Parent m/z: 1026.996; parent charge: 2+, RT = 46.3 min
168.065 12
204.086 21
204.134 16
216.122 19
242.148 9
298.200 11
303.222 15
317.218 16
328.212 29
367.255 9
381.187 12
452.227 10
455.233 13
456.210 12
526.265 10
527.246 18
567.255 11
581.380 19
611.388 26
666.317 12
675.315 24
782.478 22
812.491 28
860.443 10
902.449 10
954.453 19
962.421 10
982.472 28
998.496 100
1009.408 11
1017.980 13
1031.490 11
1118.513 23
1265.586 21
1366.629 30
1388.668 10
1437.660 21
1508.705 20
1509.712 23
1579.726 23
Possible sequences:
1. KDHADVSNQLYAC[Carbamidomethyl]YAIGK	high
Modifications: carbamidomethylation on C13
Molecular formula: C89H137N25O29S
Calculated monoisotopic mass: 2051.9735 Da
Cleavages seen: 6 of 17
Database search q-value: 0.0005
Precursor neutral mass: 2051.977 Da
Order not shown by the fragments: K1-H3, S7-A15, G17-K18
Interpreted peaks: {"204.134": "y2", "317.218": "y3", "381.187": "b3", "452.227": "b4", "567.255": "b5", "666.317": "b6", "1017.980": "p-H2O²⁺"}
Probable co-eluting peptide: QTTAAAAATFSEQVGGGSGGAGR, charge 2, m/z 1026.49; its peaks: y9 675.315, y12 1031.490, y13 1118.513, y14 1265.586, y15 1366.629, y16 1437.660, y17 1508.705

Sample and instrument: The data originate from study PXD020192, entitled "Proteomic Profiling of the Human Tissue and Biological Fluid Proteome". The specimen is from Homo sapiens. Conditions of this sample: material: frontal cortex; clinical group: normal. Digestion enzyme: trypsin. Fragmentation was carried out by HCD, with Q Exactive HF as the instrument.